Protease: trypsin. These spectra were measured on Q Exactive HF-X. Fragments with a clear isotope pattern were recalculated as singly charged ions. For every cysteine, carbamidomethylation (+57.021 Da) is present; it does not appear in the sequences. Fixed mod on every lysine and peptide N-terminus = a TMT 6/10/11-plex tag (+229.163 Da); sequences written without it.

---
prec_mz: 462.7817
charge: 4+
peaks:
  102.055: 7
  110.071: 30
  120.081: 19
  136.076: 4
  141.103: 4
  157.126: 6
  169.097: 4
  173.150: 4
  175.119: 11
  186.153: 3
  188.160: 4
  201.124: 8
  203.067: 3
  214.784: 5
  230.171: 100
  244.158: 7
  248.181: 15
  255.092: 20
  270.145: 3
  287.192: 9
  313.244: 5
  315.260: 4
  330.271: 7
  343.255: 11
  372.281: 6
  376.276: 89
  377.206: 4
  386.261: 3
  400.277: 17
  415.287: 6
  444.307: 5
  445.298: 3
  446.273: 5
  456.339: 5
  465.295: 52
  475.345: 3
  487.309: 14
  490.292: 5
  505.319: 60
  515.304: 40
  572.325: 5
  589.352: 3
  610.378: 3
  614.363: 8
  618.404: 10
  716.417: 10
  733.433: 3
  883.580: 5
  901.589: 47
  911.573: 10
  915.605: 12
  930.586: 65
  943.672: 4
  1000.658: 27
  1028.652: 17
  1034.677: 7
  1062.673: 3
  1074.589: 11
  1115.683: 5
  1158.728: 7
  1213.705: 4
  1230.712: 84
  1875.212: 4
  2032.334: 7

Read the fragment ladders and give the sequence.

The precursor has m/z 462.7817 and charge 4+, which gives a neutral mass of 1847.098 Da.

Start at 19.018 (water plus a proton) and follow the y series from the C-terminus:
y1 376.276: +357.258 = K(+229.16)
y2 505.319: +129.043 = E
y3 618.404: +113.085 = L/I
y4 733.433: +115.029 = D
Final y -> MH+: 1114.67 = a gap that this step does not resolve

b ions in order from the N-terminus, measured from a proton (1.007):
b1 287.192: +286.185 = G with the terminal +229.16
b2 400.277: +113.085 = L/I
b3 515.304: +115.027 = tentatively D
b4 572.325: +57.021 = G
b6 1028.652: +456.327 = a gap, perhaps K(+229.16) + V
b7 1115.683: +87.031 = S
b8 1230.712: +115.029 = D
Gap from the last b ion to MH+ - H2O: 599.38 = a gap that this step does not resolve

Partial sequence: GL[115.027]G[456.327]SDLEK. L is written for L/I.

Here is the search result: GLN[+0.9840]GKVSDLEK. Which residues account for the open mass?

The gap of 115.027 is N[+0.9840], calculated 115.027.
The gap of 456.327 is K[+229.1629]V, calculated 456.326.
Total: 1847.097 Da calculated, 1847.098 Da from the precursor.

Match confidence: confident
Fragment ions: 102.055 = imm(E) | 203.067 = SD internal | 230.171 = whole tag | 244.158 = y_2-H2O++ | 287.192 = b_1 | 372.281 = a_2 | 376.276 = y_1 | 400.277 = b_2 | 415.287 = GK internal | 465.295 = b_5++ | 487.309 = a_3 | 505.319 = y_2 | 515.304 = b_3 | 572.325 = b_4 | 618.404 = y_3 | 733.433 = y_4 | 911.573 = b_5-H2O | 1000.658 = a_6 | 1028.652 = b_6 | 1115.683 = b_7 | 1230.712 = b_8